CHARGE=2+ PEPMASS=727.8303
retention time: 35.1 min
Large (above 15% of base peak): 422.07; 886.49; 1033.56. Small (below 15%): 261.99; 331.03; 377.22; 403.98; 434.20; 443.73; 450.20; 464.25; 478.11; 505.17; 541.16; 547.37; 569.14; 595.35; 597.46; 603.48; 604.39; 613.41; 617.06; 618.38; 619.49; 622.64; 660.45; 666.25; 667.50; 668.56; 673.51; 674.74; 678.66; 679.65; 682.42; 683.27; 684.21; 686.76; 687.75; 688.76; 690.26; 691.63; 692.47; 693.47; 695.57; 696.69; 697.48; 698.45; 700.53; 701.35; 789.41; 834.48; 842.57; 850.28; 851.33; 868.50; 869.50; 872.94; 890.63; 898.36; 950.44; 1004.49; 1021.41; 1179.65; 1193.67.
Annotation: 261.99 b2, 377.22 y3, 422.07 b3, 434.20 y4, 443.73 y9++, 505.17 y5, 541.16 a4, 569.14 b4, 604.39 y6, 666.25 b5, 789.41 y8, 851.33 b7, 868.50 y9-H2O, 886.49 y9, 950.44 b8, 1021.41 b9, 1033.56 y10, 1193.67 y11
Proposed peptide: C(pam)SC(cam)FPGQVAGTTR (0.75)

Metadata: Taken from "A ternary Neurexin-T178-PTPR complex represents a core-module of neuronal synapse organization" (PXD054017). The study covers Mus musculus and Rattus norvegicus. Sample details: material: brain membrane fraction; treatment: affinity purification with anti-NRX1-3; method: Orbitrap Elite, CID top10. Protease for the digest: trypsin. The peptide ions were fragmented by CID. MS2 resolution: low (0.5 m/z tolerance).